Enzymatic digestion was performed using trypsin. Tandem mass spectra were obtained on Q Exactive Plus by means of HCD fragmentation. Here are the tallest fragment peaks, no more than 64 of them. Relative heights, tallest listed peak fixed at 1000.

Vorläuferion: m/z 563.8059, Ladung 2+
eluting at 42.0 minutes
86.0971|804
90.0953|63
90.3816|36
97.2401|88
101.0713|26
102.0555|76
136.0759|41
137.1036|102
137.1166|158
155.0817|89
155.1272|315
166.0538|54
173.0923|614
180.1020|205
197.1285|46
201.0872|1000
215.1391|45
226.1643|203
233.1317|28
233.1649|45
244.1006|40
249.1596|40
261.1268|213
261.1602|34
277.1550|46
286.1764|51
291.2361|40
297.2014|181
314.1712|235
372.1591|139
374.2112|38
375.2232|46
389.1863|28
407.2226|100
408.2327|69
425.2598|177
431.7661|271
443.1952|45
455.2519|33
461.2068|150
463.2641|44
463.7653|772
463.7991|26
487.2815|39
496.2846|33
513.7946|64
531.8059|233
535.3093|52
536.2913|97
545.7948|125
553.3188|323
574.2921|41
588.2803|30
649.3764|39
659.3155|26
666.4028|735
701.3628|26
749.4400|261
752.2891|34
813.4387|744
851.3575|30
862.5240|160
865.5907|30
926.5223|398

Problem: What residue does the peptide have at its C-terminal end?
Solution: K (lysine).

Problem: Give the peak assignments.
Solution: 86.0971: imm. L/I, 101.0713: imm. Q, 102.0555: imm. E, 137.1166: y(1)-H2O, 155.1272: y(1), 173.0923: a(2), 201.0872: b(2), 226.1643: y(2), 233.1317: IM(ox)-CO internal, 261.1268: IM(ox) internal, 286.1764: a(3), 297.2014: y(3), 314.1712: b(3), 374.2112: IM(ox)L internal, 375.2232: y(7)-CH4SO^2+, 389.1863: M(ox)LQ internal, 407.2226: y(7)^2+, 408.2327: y(4)-NH3, 425.2598: y(4), 431.7661: y(8)-CH4SO^2+, 443.1952: b(4)-H2O, 455.2519: y(8)-NH3^2+, 461.2068: b(4), 463.7653: y(8)^2+, 531.8059: prec-CH4SO^2+, 536.2913: y(5)-NH3, 553.3188: y(5), 574.2921: b(5), 649.3764: y(6)-NH3, 666.4028: y(6), 749.4400: y(7)-CH4SO, 813.4387: y(7), 862.5240: y(8)-CH4SO, 926.5223: y(8)

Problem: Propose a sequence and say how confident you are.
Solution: AEIM(ox)LQQAAK(+8)
Probability: 0.99

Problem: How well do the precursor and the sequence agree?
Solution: Theory gives m/z 563.8044; the error is then +2.6 ppm.